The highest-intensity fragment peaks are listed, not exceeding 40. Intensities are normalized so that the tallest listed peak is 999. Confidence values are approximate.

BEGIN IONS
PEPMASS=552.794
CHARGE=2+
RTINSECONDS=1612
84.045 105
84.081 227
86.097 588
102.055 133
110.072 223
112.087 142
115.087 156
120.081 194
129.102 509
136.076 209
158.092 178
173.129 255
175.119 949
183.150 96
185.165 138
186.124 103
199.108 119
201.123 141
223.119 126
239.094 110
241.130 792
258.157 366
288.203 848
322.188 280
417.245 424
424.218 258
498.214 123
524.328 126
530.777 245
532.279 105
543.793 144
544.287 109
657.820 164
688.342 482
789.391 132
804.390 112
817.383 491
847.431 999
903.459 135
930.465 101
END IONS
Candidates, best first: {"TRPFADELR": "99%"}
Modified residues: none | Matched intensity: 68% | From protein: Methyltransferase type 11 domain-containing protein (FRAAL0970, Q0RS29) | Protein positions: 161-169 | Organism: Frankia alni | Observed mass: 1103.573 Da | Residues whose order the peaks leave open: T1-R2, P3-A5
Fragment annotation:
84.045 → E-H2O immonium
86.097 → L/I immonium
102.055 → E immonium
112.087 → R-NH3 immonium
120.081 → F immonium
158.092 → y1-NH3
175.119 → y1
241.130 → b2-NH3
258.157 → b2
288.203 → y2
417.245 → y3
424.218 → y7++
532.279 → y4
543.793 → parent-H2O++
544.287 → parent-NH3++
688.342 → b6
789.391 → a7
817.383 → b7
847.431 → y7
930.465 → b8

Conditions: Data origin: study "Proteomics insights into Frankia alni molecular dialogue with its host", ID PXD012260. The sample originates from Frankia alni ACN14a. Sample details: strain: ACN14a. The peptides result from digestion with trypsin. MS instrument: Q Exactive.